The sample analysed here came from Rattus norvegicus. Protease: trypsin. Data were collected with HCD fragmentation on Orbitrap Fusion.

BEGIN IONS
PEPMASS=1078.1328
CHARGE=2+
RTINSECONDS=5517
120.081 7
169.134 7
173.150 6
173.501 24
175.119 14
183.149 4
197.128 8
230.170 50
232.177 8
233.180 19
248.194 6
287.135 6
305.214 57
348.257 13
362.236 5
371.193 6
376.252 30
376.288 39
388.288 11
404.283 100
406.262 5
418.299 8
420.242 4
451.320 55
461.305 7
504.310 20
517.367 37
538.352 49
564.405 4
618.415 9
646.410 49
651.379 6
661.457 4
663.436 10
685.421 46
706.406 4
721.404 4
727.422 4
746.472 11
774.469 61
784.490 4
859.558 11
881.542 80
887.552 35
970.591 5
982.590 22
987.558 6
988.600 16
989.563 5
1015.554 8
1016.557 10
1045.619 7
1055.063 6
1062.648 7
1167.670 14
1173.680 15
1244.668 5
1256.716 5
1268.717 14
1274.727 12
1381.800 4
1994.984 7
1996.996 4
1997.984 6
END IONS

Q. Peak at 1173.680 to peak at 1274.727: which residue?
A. Gap 101.047: threonine (T), residue mass 101.048.

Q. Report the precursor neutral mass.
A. First m/z − 1.00728, then × 2: 2154.251 Da.

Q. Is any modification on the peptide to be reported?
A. Yes, it bears a TMTpro tag on the N-terminus and a TMTpro tag on K14.

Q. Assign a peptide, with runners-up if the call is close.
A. [+304.2071]-VLEQLTGQTPVFSK[+304.2071] (confidence 0.99)

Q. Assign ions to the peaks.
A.
| m/z | ion |
|---|---|
| 120.081 | imm(F) |
| 169.134 | PV-CO internal |
| 197.128 | PV internal |
| 287.135 | TGQ internal |
| 305.214 | cleaved tag |
| 371.193 | LEQ internal |
| 376.288 | a1 |
| 404.283 | b1 |
| 451.320 | y1 |
| 517.367 | b2 |
| 538.352 | y2 |
| 618.415 | a3 |
| 646.410 | b3 |
| 685.421 | y3 |
| 746.472 | a4 |
| 774.469 | b4 |
| 784.490 | y4 |
| 859.558 | a5 |
| 881.542 | y5 |
| 887.552 | b5 |
| 970.591 | b6-H2O |
| 982.590 | y6 |
| 988.600 | b6 |
| 1045.619 | b7 |
| 1167.670 | y8 |
| 1173.680 | b8 |
| 1256.716 | b9-H2O |
| 1268.717 | y9 |
| 1274.727 | b9 |
| 1381.800 | y10 |

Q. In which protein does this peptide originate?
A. Large ribosomal subunit protein uL5 (Rpl11, P62914), residues 39 to 52.

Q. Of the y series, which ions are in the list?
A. y1, y2, y3, y4, y5, y6, y8, y9 and y10.

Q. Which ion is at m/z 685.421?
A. The peak at m/z 685.421 is assigned to y3, which represents the last 3 residues (FSK), charge 1+.

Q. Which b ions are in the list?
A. b1, b2, b3, b4, b5, b6, b7, b8 and b9.